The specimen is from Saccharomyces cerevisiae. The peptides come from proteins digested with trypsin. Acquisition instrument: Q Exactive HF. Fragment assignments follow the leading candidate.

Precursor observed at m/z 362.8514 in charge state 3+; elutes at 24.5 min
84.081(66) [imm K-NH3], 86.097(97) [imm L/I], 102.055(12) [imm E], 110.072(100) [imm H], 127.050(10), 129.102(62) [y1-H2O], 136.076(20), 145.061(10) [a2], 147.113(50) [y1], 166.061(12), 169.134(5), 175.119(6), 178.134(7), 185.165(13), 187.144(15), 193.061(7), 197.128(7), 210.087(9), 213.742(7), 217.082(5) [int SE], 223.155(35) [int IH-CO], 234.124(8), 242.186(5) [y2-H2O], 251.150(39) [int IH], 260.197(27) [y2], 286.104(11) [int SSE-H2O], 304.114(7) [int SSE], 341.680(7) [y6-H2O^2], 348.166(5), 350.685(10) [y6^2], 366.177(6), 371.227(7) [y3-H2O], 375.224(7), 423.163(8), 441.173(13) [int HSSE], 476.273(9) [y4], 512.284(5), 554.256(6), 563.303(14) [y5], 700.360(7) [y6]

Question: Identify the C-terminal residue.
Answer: The residue is lysine (K).

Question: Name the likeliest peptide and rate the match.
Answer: DGTIHSSELK - 0.99

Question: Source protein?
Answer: Coatomer subunit delta (RET2, P43621), residues 306 to 315.